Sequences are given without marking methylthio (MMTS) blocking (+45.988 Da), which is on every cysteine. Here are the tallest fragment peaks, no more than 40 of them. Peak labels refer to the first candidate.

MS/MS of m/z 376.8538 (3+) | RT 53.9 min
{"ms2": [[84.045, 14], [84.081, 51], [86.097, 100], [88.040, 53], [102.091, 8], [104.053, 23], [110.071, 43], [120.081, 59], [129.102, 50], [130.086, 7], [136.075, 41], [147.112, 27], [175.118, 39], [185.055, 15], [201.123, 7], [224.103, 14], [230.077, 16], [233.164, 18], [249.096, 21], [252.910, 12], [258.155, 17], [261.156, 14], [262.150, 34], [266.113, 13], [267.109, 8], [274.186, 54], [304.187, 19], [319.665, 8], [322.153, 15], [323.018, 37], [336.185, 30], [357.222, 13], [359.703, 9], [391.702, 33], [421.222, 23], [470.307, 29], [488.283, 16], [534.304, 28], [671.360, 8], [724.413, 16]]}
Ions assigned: 175.118 y1 +R, 322.153 y2 +M[+15.9949], 421.222 y3 +V, 534.304 y4 +L, 671.360 y5 +H, 336.185 y5++, 230.077 b2 +DN, 258.155 y2-CH4SO, 357.222 y3-CH4SO, 470.307 y4-CH4SO, 304.187 y5-CH4SO++, 391.702 y6-H2O++, 88.040 a1, 84.045 immonium E-H2O, 86.097 immonium L/I, 104.053 immonium M, 110.071 immonium H
Potential peptides:
1. DNVEHLVM[+15.9949]R 0.99
Chemical formula: C46H77N15O16S; Calculated monoisotopic mass: 1127.5393 Da; Share of listed intensity explained: 48%; Bonds covered: 6 of 8; Source protein: 26S proteasome regulatory subunit RPN9 (RPN9, Q04062); Protein positions: 322-330; Species: Saccharomyces cerevisiae; Residues whose order the peaks leave open: D1-N2, V3-E4

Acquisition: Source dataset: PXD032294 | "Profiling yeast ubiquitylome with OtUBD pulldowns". Sample: Saccharomyces cerevisiae. Sample conditions: material: whole cell lysate, affinity pulldown eluate; medium: YPD; time: mid-exponential phase. The digestion used trypsin. The mass spectrometer used for acquisition was Q Exactive.